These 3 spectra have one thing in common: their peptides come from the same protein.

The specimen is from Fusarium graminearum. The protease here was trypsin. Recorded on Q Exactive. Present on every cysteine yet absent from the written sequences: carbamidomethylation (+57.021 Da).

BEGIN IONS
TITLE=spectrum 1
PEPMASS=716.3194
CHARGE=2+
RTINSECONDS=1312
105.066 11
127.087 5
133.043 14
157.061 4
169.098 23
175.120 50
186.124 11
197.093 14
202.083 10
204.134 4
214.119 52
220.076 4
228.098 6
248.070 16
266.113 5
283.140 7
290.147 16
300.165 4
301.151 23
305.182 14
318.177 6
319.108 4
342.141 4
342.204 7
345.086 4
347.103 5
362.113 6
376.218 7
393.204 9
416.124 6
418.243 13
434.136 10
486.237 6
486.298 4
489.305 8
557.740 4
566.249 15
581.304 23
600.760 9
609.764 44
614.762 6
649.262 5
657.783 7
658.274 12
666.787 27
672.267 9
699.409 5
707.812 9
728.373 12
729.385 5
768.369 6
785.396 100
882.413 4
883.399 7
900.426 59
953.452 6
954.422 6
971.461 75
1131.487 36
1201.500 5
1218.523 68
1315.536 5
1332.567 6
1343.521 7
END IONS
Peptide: VNSCADGFYKDR - 0.99
Explained peaks:
133.04 → imm(C(cam))
175.12 → y1+
186.12 → a2+
197.09 → b2-NH3+
202.08 → internal NS
214.12 → b2+
220.08 → internal SC-CO
248.07 → internal SC
283.14 → b3-H2O+
290.15 → y2+
301.15 → b3+
319.11 → internal SCA
347.10 → internal CAD
362.11 → internal NSC
393.20 → y6++
418.24 → y3+
434.14 → internal SCAD
486.24 → y8++
557.74 → y9-NH3++
566.25 → y9++
581.30 → y4+
600.76 → y10-H2O++
609.76 → y10++
657.78 → y11-H2O++
658.27 → y11-NH3++
666.79 → y11++
707.81 → parent-NH3++
728.37 → y5+
768.37 → y6-NH3+
785.40 → y6+
882.41 → y7-H2O+
883.40 → y7-NH3+
900.43 → y7+
953.45 → y8-H2O+
971.46 → y8+
1131.49 → y9+
1201.50 → y10-NH3+
1218.52 → y10+
1315.54 → y11-NH3+
1332.57 → y11+

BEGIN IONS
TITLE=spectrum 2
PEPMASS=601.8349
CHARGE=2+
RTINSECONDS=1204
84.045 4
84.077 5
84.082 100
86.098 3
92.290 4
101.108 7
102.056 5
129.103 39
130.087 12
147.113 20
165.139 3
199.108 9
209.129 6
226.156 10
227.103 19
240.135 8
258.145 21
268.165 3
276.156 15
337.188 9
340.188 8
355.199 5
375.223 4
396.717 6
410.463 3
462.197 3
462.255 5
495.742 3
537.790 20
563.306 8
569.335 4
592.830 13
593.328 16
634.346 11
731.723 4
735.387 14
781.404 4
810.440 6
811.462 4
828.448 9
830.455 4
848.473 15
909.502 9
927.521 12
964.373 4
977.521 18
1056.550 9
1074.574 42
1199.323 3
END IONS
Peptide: KPELTATSVEK - 0.99
Explained peaks:
84.05 → imm(E-H2O)
84.08 → imm(K-NH3)
86.10 → imm(L/I)
101.11 → a1+
102.06 → imm(E)
129.10 → y1-H2O+
130.09 → y1-NH3+
147.11 → y1+
199.11 → internal PE-CO
209.13 → b2-NH3+
226.16 → b2+
227.10 → internal PE
258.15 → y2-H2O+
276.16 → y2+
337.19 → b3-H2O+
340.19 → internal PEL
355.20 → b3+
375.22 → y3+
462.26 → y4+
537.79 → y10++
563.31 → y5+
569.34 → b5+
592.83 → parent-H2O++
593.33 → parent-NH3++
634.35 → y6+
735.39 → y7+
810.44 → b8-H2O+
828.45 → b8+
830.46 → y8-H2O+
848.47 → y8+
909.50 → b9-H2O+
927.52 → b9+
977.52 → y9+
1056.55 → b10+
1074.57 → y10+

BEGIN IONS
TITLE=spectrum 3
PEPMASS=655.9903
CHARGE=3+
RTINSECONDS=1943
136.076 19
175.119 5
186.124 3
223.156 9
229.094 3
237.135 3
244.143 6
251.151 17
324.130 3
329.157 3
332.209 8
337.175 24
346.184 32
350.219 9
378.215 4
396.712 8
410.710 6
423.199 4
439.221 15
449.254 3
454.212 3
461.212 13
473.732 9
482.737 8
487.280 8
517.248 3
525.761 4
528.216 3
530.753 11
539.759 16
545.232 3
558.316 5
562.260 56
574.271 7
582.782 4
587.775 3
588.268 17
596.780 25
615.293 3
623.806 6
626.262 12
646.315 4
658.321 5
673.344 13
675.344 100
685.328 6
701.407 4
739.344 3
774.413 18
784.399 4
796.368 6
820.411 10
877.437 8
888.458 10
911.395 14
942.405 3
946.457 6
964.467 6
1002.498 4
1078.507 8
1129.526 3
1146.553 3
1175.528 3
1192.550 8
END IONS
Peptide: HLVHADFGSNNVLTDNGR - 0.99
Explained peaks:
175.12 → y1+
223.16 → a2+
229.09 → internal NN
237.14 → internal VH
244.14 → b4++
251.15 → b2+
324.13 → internal HAD
329.16 → y3-NH3+
332.21 → b3-H2O+
337.18 → b6++
346.18 → y3+
350.22 → b3+
410.71 → b7++
423.20 → internal VHAD
439.22 → b8++
461.21 → y4+
473.73 → b9-H2O++
482.74 → b9++
487.28 → b4+
530.75 → b10-H2O++
539.76 → b10++
545.23 → y5-NH3+
558.32 → b5+
562.26 → y5+
587.78 → b11-H2O++
588.27 → b11-NH3++
596.78 → b11++
646.32 → b12++
658.32 → y6-NH3+
673.34 → b6+
675.34 → y6+
774.41 → y7+
820.41 → b7+
877.44 → b8+
888.46 → y8+
946.46 → b9-H2O+
964.47 → b9+
1002.50 → y9+
1078.51 → b10+
1129.53 → y11-NH3+
1146.55 → y11+
1175.53 → b11-NH3+
1192.55 → b11+

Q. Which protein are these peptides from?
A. Hygromycin resistance protein (Q20BM3, Gibberella zeae).

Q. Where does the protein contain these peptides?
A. KPELTATSVEK (3-13), VNSCADGFYKDR (50-61), HLVHADFGSNNVLTDNGR (193-210).

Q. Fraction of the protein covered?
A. Coverage 12% (41/341 residues).